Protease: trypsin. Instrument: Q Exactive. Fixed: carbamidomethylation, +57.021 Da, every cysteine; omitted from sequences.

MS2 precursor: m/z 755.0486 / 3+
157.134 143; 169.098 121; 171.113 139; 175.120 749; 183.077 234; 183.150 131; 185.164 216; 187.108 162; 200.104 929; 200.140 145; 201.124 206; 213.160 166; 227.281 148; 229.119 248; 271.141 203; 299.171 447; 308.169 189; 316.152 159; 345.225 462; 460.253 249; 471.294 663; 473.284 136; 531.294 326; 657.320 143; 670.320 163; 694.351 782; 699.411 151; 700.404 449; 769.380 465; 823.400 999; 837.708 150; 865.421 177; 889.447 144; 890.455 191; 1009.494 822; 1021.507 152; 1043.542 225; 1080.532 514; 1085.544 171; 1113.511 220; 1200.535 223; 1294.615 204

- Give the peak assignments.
  823.400 (y7+); 200.104 (b2+); 1009.494 (y9+); 694.351 (y6+); 175.120 (y1+); 1080.532 (y10+); 769.380 (b8+); 345.225 (y3+); 299.171 (b3+); 531.294 (y5+); 460.253 (y4+); 229.119 (int VE); 183.077 (b2-NH3+); 201.124 (int SI); 1294.615 (y12+); 271.141 (int GNV); 670.320 (b7+); 187.108 (int VS); 316.152 (int SID); 171.113 (int VA); 169.098 (int VS-H2O)

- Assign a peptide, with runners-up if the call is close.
  1. AQVEAGNVSIDVASVEYADAVR, probability 99%